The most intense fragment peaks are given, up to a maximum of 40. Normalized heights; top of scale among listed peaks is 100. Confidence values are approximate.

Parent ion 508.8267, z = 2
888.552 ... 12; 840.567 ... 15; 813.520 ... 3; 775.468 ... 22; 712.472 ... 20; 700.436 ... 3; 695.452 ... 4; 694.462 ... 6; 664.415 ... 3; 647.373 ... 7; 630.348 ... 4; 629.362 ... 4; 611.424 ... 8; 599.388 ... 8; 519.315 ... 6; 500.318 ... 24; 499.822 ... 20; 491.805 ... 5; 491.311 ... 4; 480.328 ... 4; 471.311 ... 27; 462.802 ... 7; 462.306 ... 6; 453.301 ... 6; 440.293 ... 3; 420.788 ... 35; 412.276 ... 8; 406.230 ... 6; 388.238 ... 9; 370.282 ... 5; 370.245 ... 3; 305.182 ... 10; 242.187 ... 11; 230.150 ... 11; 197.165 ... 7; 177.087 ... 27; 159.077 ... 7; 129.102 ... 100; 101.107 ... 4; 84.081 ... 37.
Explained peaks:
84.081  imm K-NH3
101.107  a1+
159.077  y2-H2O+
177.087  y2+
230.150  TK internal
242.187  b2+
305.182  y3+
370.245  LKQ internal
370.282  b3+
388.238  y7++
406.230  y4+
412.276  b7-NH3++
420.788  b7++
462.306  b8-H2O++
462.802  b8-NH3++
471.311  b8++
480.328  b4-H2O+
499.822  precursor-H2O++
500.318  precursor-NH3++
519.315  y5+
611.424  b5+
629.362  y6-H2O+
630.348  y6-NH3+
647.373  y6+
694.462  b6-H2O+
695.452  b6-NH3+
712.472  b6+
775.468  y7+
840.567  b7+
888.552  y8+
Leading candidate: KLKQLTKTG, 99%
Elemental formula: C45H85N13O13 | Mass error: -0.1 ppm | Explained intensity: 72% | Backbone bonds with an ion: 8 of 8 | Source protein: U3 small nucleolar ribonucleoprotein protein MPP10 (MPHOSPH10, O00566) | Protein's organism: Homo sapiens | Neutral mass: 1015.639 Da | Specificity: one end was not made by the enzyme | Order not fixed by the main ion series: none

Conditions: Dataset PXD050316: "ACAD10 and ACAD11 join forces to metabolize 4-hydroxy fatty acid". The sample material stems from Homo sapiens. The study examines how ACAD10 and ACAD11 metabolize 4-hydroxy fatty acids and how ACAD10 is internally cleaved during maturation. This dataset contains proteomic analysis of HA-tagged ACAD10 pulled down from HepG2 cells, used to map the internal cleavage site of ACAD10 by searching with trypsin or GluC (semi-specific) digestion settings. The sample: material: cell lysate affinity pull-down; extract: anti-HA pull-down. Protein cleavage by Glu-C. Spectra from Orbitrap Fusion Lumos, fragmentation method HCD.